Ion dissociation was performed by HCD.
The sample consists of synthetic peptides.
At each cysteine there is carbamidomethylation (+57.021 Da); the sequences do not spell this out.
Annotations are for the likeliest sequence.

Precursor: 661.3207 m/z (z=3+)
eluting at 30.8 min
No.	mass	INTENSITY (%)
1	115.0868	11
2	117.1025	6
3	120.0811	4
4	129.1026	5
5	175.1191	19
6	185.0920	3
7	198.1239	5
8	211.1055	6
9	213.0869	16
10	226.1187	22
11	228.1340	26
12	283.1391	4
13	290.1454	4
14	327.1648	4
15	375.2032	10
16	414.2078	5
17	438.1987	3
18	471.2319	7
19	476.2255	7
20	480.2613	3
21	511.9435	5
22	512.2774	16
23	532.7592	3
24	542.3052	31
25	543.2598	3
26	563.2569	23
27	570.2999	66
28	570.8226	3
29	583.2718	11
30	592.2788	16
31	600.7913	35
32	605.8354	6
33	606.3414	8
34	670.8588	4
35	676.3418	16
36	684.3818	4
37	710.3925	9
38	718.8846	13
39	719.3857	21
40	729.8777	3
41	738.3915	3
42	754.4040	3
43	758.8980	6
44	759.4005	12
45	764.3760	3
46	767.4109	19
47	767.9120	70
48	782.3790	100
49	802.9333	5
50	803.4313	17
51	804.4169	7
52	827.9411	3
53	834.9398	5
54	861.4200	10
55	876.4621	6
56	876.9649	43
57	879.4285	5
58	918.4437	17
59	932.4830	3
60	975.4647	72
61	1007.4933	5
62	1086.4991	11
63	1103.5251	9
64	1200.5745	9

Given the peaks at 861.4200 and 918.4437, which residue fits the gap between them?
The interval measures 57.0237 and matches glycine (G), residue mass 57.0215.

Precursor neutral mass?
Using (m/z − 1.00728) × 3, the mass is 1980.940 Da.

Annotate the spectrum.
y1: 175.1191
y2: 290.1454
y3: 476.2255
y4: 563.2569
y5: 676.3418
y7: 861.4200
y8: 918.4437
y9: 975.4647
y10: 1103.5251
y11: 1200.5745
y11++: 600.7913
b4: 414.2078
b5: 471.2319
b6: 570.2999
b8: 782.3790
b9: 879.4285
b10: 1007.4933
b11++: 532.7592
y10-NH3: 1086.4991
y10-H2O++: 543.2598
y11-NH3++: 592.2788
b8-H2O: 764.3760
a6: 542.3052
internal PD-CO: 185.0920
internal PQ-CO: 198.1239
internal PD: 213.0869
internal PQ: 226.1187
internal PQG: 283.1391
internal PDPQ: 438.1987

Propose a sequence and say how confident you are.
  ARGEGVPDPQGGGQLSWDR | confident

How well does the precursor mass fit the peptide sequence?
A theoretical m/z of 661.3207 puts the error at 0.0 ppm.

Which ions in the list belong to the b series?
b4, b5, b6, b8, b9, b10 and b11.